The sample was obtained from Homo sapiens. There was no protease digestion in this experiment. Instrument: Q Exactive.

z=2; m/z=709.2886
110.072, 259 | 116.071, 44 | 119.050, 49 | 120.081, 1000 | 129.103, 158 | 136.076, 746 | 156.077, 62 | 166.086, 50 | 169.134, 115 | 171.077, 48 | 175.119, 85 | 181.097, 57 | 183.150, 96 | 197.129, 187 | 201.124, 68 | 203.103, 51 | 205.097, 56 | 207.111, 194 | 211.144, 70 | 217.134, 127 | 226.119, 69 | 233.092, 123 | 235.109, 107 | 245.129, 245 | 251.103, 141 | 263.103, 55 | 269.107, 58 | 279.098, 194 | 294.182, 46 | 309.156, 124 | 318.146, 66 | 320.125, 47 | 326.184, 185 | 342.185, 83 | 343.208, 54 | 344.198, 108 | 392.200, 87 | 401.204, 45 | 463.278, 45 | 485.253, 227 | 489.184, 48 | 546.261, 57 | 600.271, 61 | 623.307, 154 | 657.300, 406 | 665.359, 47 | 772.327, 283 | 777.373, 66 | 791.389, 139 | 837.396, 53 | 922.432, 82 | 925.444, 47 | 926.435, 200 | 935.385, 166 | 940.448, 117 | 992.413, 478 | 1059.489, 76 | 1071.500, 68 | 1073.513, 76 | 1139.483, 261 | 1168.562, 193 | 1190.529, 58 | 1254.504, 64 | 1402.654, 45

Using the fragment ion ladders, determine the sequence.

The 2+ precursor ion, m/z 709.2886, has neutral mass 1416.563 Da.

The y series is read from the C-terminus and starts from water plus a proton (19.018):
y1 175.119: +156.101 = R
y3 485.253: +310.134 = a gap consistent with F + Y
y5 657.300: +172.047 = a gap consistent with D + G
y6 772.327: +115.027 = D
y7 935.385: +163.058 = Y
y8 992.413: +57.028 = G
y9 1139.483: +147.070 = F
y10 1254.504: +115.021 = D
MH+ exceeds the last y ion by 163.07, corresponding to Y

Partial sequence: YDFGYD[172.047][310.134]R.

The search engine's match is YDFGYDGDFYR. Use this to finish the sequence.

172.047 Da is GD, whose residues add up to 172.048.
310.134 Da is FY, whose residues add up to 310.132.
Whole peptide: calculated 1416.562 Da, measured 1416.563.

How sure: 99%
Peak labels:
* 175.12 = y1
* 485.25 = y3
* 657.30 = y5
* 772.33 = y6
* 935.39 = y7
* 992.41 = y8
* 1139.48 = y9
* 1254.50 = y10
* 279.10 = b2
* 251.10 = a2
* 205.10 = internal FG
* 235.11 = internal DF-CO
* 263.10 = internal DF
* 320.13 = internal DFG
* 120.08 = F immonium
* 136.08 = Y immonium